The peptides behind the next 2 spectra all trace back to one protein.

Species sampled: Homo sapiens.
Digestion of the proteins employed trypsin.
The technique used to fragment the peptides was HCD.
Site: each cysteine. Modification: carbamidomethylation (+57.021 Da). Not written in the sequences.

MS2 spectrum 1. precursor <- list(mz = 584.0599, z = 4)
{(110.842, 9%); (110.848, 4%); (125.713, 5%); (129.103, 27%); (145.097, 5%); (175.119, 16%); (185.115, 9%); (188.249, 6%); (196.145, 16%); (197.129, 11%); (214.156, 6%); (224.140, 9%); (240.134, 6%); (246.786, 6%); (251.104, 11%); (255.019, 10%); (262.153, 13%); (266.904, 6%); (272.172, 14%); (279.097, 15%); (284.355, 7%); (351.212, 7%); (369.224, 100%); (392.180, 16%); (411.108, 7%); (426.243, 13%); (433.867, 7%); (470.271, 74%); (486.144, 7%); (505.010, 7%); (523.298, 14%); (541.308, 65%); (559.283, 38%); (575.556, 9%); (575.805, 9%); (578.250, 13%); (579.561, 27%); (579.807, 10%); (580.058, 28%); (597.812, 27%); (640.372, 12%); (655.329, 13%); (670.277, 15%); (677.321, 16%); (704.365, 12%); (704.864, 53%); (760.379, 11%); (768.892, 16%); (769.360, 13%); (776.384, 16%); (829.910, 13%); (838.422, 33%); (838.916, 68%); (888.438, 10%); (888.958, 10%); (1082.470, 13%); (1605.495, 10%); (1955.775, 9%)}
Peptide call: QLEKIGQQVDREPGDVATPPR
Confidence: secure
Not ruled out: none close
Interpreted peaks:
y1: 175.12
y2: 272.17
y3: 369.22
y3^2+: 185.12
y4: 470.27
y5: 541.31
y6: 640.37
y11^2+: 597.81
y12^2+: 655.33
y13^2+: 704.86
y14^2+: 768.89
y3-H2O: 351.21
y5-H2O: 523.30
y5-H2O^2+: 262.15
y14-NH3^2+: 760.38
b2-H2O: 224.14
b12-NH3^2+: 704.37
b15-H2O^2+: 838.42
b15-NH3^2+: 838.92
a2: 214.16
p-H2O^4+: 579.56
p-NH3^4+: 579.81

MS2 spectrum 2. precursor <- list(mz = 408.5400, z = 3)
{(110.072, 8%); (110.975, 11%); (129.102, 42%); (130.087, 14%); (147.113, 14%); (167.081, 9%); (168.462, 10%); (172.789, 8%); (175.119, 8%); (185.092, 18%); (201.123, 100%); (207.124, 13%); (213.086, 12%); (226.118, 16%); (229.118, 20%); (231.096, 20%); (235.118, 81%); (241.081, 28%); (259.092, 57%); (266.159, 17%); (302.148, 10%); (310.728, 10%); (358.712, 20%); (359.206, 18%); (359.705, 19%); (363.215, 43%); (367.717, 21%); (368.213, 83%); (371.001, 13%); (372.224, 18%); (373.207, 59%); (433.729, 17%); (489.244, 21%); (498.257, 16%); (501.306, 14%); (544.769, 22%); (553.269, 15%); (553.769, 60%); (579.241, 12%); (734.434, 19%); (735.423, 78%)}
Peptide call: VEEMPHKPQ(+0.98)K
Confidence: secure
Not ruled out: none close
Interpreted peaks:
y1: 147.11
y3: 373.21
y4: 501.31
y6: 735.42
y6^2+: 368.21
y7^2+: 433.73
y8^2+: 498.26
b2: 229.12
y1-H2O: 129.10
y1-NH3: 130.09
y8-H2O^2+: 489.24
y9-H2O^2+: 553.77
a2: 201.12
internal PH-CO: 207.12
internal PH: 235.12
internal EE-H2O: 241.08
internal EE: 259.09
internal PHK: 363.22
imm. H: 110.07

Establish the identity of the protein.
Origin recognition complex subunit 6 (ORC6, Q9Y5N6).

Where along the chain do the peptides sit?
QLEKIGQQVDREPGDVATPPR (178-198), VEEMPHKPQK (215-224).

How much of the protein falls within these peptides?
The coverage comes to 31 of 252 residues, or 12%.